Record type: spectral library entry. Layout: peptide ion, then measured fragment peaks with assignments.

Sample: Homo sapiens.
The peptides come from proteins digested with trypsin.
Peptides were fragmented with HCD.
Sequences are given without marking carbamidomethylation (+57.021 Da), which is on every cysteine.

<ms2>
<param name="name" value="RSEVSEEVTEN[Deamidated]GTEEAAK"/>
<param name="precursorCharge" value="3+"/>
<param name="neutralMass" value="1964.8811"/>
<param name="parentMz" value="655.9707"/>
<m_z>102.056 110.072 120.081 129.103 130.051 130.087 136.076 147.113 175.121 183.114 185.093 199.073 201.125 202.083 203.104 217.083 218.152 231.098 260.199 276.169 278.115 289.188 312.157 335.664 346.126 373.182 378.148 396.162 409.194 418.233 423.264 472.251 496.172 500.243 509.250 516.732 547.277 559.286 562.300 648.322 649.964 650.308 650.979 659.340 660.339 688.327 705.345 709.380 731.404 789.384 817.370 820.370 834.368 888.450 916.440 931.409 934.458 935.475 949.414 999.475 1017.492 1033.500 1050.463 1234.603</m_z>
<h>3394 790 2233 2522 284 775 1646 1616 619 893 287 329 999 1638 1550 575 326 1287 714 716 314 1149 320 334 302 310 1077 753 753 687 635 1412 303 781 1732 301 675 635 332 916 349 524 283 336 696 3457 1131 310 2561 1084 10000 6230 495 809 3564 1089 1145 296 3208 1279 837 791 2717 1274</h>
<ion>"Imm-E" "" "" "y1-H2O" "" "y1-NH3" "" "y1" "" "" "" "internal SE-H2O" "y2-NH3" "" "internal TE-CO" "internal SE" "y2" "internal TE" "" "" "" "y3" "" "b6-H2O^2" "internal SEE" "b3" "" "" "b7^2" "y4" "" "b4" "" "b9-H2O^2" "b9^2" "y10-H2O^2" "y5" "b5" "" "y6" "prec-H2O^3" "" "" "" "" "b6" "y7" "" "" "" "b7" "y8" "" "a8" "b8" "y9-H2O" "" "" "y9" "b9-H2O" "b9" "" "y10" ""</ion>
</ms2>
Estimated confidence: high

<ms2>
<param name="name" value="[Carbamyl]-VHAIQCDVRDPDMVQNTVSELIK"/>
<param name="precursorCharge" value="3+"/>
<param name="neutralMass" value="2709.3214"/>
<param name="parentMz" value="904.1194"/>
<m_z>102.056 110.072 120.082 129.103 130.087 136.076 147.114 166.062 175.120 185.130 209.104 215.140 220.109 237.136 252.147 260.199 263.114 280.141 308.173 313.189 351.179 373.282 464.263 589.357 592.319 607.759 619.296 654.297 675.313 686.347 725.323 725.835 769.349 774.358 782.903 789.478 790.851 840.385 851.420 856.758 867.377 884.102 889.779 898.447 922.485 980.497 1031.567 1032.583 1060.019 1098.493 1100.531 1115.551 1124.053 1125.525 1160.550 1169.529 1180.588 1214.508 1216.107 1226.064 1244.616 1261.698 1301.562 1473.755</m_z>
<h>595 7239 1703 2221 2039 1543 4078 1027 503 468 1564 930 494 2993 539 2253 487 10000 2413 490 8317 1032 3320 1240 560 1199 1628 535 552 908 2262 1047 483 468 1304 492 996 1575 515 9134 1681 556 4902 1990 5609 584 1017 553 1961 1065 475 1423 3547 2092 579 968 6613 1284 7630 926 584 833 859 1564</h>
<ion>"Imm-E" "Imm-H" "" "y1-H2O" "y1-NH3" "" "y1" "" "" "internal AI" "internal HA" "" "" "" "a2" "y2" "" "b2" "" "internal AIQ" "b3" "y3" "b4" "y5" "b5" "" "b10^2" "" "" "" "b12^2" "" "" "" "" "y7" "b13^2" "b14^2" "" "y22^3" "b7" "" "" "prec-NH3^3" "y16^2" "" "y9" "" "y18^2" "" "" "" "y19^2" "" "" "b20^2" "y20^2" "" "y21^2" "b21^2" "" "y11" "" "y13"</ion>
</ms2>
Estimated confidence: high

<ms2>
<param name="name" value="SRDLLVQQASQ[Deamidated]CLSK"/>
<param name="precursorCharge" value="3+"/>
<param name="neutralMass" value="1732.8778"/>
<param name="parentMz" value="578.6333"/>
<m_z>143.118 147.113 175.119 193.097 209.127 226.081 228.134 234.144 237.121 244.092 254.149 260.196 282.144 288.202 355.069 373.209 446.273 472.250 486.306 504.246 507.261 516.742 557.348 559.358 560.353 563.699 570.824 571.320 585.335 587.334 590.288 614.369 615.359 636.300 656.410 684.404 690.389 694.342 707.339 722.425 723.321 729.418 755.866 784.317 786.408 794.370 798.432 812.462 815.455 823.466 863.440 873.444 875.465 895.458 899.459 905.409 910.498 914.518 915.492 922.430 1016.447 1028.578 1032.497 1033.465</m_z>
<h>1012 2207 1895 1190 1164 959 1403 1076 1154 2732 2488 967 1344 962 1554 1329 1899 1562 2671 1119 1437 1512 1292 1697 1001 1423 907 1350 10000 953 870 1603 933 1753 1792 8726 887 897 1075 1782 4517 1302 1385 914 3086 4702 878 3328 1631 2286 1357 4617 1482 886 1185 1793 4861 1149 3047 2810 909 1801 871 2069</h>
<ion>"" "y1" "" "" "" "" "" "y2" "" "" "" "" "" "" "" "" "" "b4" "" "" "y4" "y9-H2O^2" "" "" "" "" "" "" "b5" "" "" "" "" "y5" "a6" "b6" "" "" "" "" "" "" "" "" "" "y7" "" "b7" "" "" "" "" "" "" "" "y8-NH3" "" "" "" "y8" "" "" "" "y9-NH3"</ion>
</ms2>
Estimated confidence: high

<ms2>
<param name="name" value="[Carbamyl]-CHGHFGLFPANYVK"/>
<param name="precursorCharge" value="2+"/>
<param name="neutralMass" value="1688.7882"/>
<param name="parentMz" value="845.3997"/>
<m_z>120.081 129.102 130.086 136.076 147.113 159.092 172.072 175.119 195.088 235.144 246.156 246.181 250.118 255.145 278.113 283.140 284.172 285.156 298.097 338.182 341.103 355.118 390.199 398.124 409.244 418.208 446.203 486.220 486.257 492.175 500.218 507.188 523.286 535.183 561.305 584.258 639.243 641.283 659.331 682.250 691.377 739.272 781.357 796.388 802.427 809.353 816.516 824.352 826.477 828.337 828.405 835.334 838.444 852.357 956.418 971.430 982.396 999.424 1008.552 1155.617 1167.515 1238.559 1281.558 1349.694</m_z>
<h>1325 4809 2357 5570 5419 1894 1304 3505 2161 1342 1546 3930 1445 1234 1454 9001 1241 3343 1903 1922 3191 1984 1654 3348 2228 2805 4156 1980 2741 1537 2680 2227 1735 3204 1388 1940 1416 1735 1465 1891 7058 1751 1206 1767 1779 1957 3948 1395 2364 1980 3018 1448 2014 3906 3456 1865 2266 10000 2651 2314 1349 1262 1971 1750</h>
<ion>"Imm-F" "y1-H2O" "y1-NH3" "Imm-Y" "y1" "" "" "" "internal HG" "" "" "y2" "internal NY-CO" "" "internal NY" "internal PAN" "" "" "" "" "b2" "" "" "b3" "y3" "" "internal PANY" "" "" "" "b8^2" "a4" "y4" "b4" "" "b10^2" "" "b11^2" "" "b5" "y6" "b6" "" "" "" "" "" "" "" "" "" "" "y7" "b7" "" "a8" "" "b8" "y9" "y10" "b10" "" "b11" "y12"</ion>
</ms2>
Estimated confidence: high

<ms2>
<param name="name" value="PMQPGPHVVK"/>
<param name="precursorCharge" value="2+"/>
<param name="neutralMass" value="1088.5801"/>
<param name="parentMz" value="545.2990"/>
<m_z>101.071 102.055 104.053 110.072 129.102 130.087 136.076 143.118 147.113 153.102 171.113 175.119 201.106 218.150 226.082 229.101 235.119 240.098 244.093 246.129 246.180 260.106 288.203 298.141 326.134 345.251 357.159 359.184 361.201 373.177 389.193 422.247 422.746 446.275 460.268 488.262 500.226 517.324 535.763 571.300 579.361 587.331 588.320 589.315 599.292 631.352 636.383 659.347 660.348 698.366 715.424 729.375 733.436 740.453 741.452 745.348 746.379 788.410 843.489 844.472 846.452 870.495 917.455 992.534</m_z>
<h>3169 721 742 867 2430 1797 414 1157 2720 4136 1333 1410 5996 815 583 4941 437 496 566 687 935 734 1367 428 768 428 3745 405 499 1333 1362 1056 1271 627 1140 2812 608 497 1418 486 963 1713 984 805 925 945 1176 695 1306 641 602 434 10000 412 569 536 1389 704 1113 3110 699 1022 746 1182</h>
<ion>"Imm-Q" "" "Imm-M" "Imm-H" "y1-H2O" "y1-NH3" "" "" "y1" "" "" "" "a2" "" "" "b2" "internal PH" "" "" "" "y2" "internal MQ" "" "" "" "y3" "b3" "" "" "b7^2" "internal PGPH" "" "" "" "" "y9-NH3^2" "" "" "" "" "y5" "internal PGPHVV" "" "" "" "" "y6" "" "" "" "" "" "y7" "" "" "b7" "" "" "" "y8-NH3" "" "" "" "y9"</ion>
</ms2>
Estimated confidence: high

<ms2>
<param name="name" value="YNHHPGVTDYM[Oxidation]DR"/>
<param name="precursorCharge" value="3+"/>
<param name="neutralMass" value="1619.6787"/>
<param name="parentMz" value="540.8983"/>
<m_z>110.071 136.075 155.081 175.118 199.058 213.991 233.092 252.109 255.018 256.002 258.098 261.085 264.980 273.029 274.013 275.125 278.111 284.008 301.060 306.989 315.040 328.970 339.658 345.143 353.654 365.102 380.681 389.190 403.189 415.171 453.708 454.217 454.979 455.968 470.225 479.966 481.815 496.994 503.228 507.209 511.227 519.569 519.901 524.234 535.233 535.560 536.245 552.228 583.314 594.758 600.243 651.269 672.297 715.273 752.314 816.318 851.397 859.331 908.409 915.378 972.414 1005.455 1069.454 1160.346</m_z>
<h>2771 8252 1857 2229 830 724 1050 774 708 1860 1738 713 945 2825 2632 2549 645 10000 2056 3557 3911 689 1098 781 4221 608 774 2068 2111 3030 679 701 2495 1027 1003 1600 653 2421 804 1768 1012 812 1078 2754 5220 1019 3596 4424 603 923 3909 2472 1759 3572 3494 5986 746 602 920 681 1758 1730 3357 659</h>
<ion>"Imm-H" "Imm-Y" "internal PG" "y1" "" "" "" "internal NH" "" "" "" "b2-NH3" "" "" "" "internal HH" "b2" "" "" "" "" "" "" "b6-NH3^2" "b6^2" "" "" "" "b7^2" "b3" "b8^2" "" "" "" "internal PGVTD" "" "" "" "" "" "b9^2" "prec-CH4SO^3" "prec-CH4SO^3 isotope" "a4" "y9^2" "" "y4-CH4SO" "b4" "" "y10-H2O^2" "y4" "y5-CH4SO" "y11^2" "y5" "y6-CH4SO" "y6" "" "" "y8-CH4SO" "y7" "y8" "y9-CH4SO" "y9" ""</ion>
</ms2>
Estimated confidence: high